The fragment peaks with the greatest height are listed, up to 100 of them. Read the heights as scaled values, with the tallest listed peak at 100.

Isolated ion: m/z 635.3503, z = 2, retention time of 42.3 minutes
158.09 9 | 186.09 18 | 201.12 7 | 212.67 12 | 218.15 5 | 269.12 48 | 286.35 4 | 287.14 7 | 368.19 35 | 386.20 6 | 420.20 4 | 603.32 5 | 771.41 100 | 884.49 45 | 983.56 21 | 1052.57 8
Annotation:
y8	771.41
b3-18	269.12
y9	884.49
b4-18	368.19
y10	983.56
b2	186.09
a2	158.09
b3	287.14
TV internal	201.12
b4	386.20
y6	603.32
Possible identities:
1. NATVLPASNAVGR: 90%
Formula: C53H92N18O18
Explained intensity: 90%
Backbone bonds with an ion: 5 of 12
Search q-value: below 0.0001

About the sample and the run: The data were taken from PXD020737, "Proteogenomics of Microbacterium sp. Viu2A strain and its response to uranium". The sample under study is from Microbacterium sp. Sample details: strain: Viu2A. Peptides were produced with trypsin as the protease. The spectra were recorded on Q Exactive HF.